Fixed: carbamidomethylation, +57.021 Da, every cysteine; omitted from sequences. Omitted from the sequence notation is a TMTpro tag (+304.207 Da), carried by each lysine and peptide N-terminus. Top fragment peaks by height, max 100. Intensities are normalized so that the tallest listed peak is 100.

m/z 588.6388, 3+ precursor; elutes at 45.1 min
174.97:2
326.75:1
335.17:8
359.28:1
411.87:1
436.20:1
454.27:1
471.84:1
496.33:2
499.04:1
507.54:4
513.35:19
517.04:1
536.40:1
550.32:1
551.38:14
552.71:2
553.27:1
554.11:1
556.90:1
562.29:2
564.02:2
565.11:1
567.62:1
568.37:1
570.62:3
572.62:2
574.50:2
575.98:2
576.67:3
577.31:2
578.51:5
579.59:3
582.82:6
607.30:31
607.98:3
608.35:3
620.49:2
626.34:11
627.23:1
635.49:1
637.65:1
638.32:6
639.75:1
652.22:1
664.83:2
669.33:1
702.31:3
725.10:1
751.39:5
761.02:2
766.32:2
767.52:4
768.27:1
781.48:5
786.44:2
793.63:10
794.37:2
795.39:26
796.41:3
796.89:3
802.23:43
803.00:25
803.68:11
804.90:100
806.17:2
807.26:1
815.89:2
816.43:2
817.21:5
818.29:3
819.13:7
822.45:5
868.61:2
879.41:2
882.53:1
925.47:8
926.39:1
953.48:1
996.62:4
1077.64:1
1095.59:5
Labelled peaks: 513.35 [y5], 335.17 [y6(2+) +R], 507.54 [y10(2+)], 564.02 [y11(2+) +I], 607.30 [y12(2+) +S], 551.38 [b2 +MD], 638.32 [b3 +S], 751.39 [b4 +I], 822.45 [b5 +A], 879.41 [b6 +G], 1095.59 [b8 +SE], 626.34 [b9(2+) +R], 795.39 [b13(2+)], 925.47 [y9-NH3], 926.39 [y9-NH3 M+1]
Call: MDSIAGSERPGPSR
Certainty: 99%
Formula: C66[13C]7H123N21[15N]2O25S
Precursor error: -0.6 ppm
Share of listed intensity explained: 32%
Bond coverage: 8 of 13
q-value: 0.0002
Source protein: 17S U2 SnRNP complex component HTATSF1 (Htatsf1, Q8BGC0)
Position in protein: 386-399
Taxon: Mus musculus

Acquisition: Sample origin: Mus musculus. The sample: material: retina; mixed conditions: nine mouse strains at 4, 12 and 18 months, both sexes, plus pooled carrier channel. Proteins were subjected to digestion with trypsin. Precursors were fragmented using CID; instrument: Orbitrap Eclipse. Fragment m/z values are accurate only to about 0.5.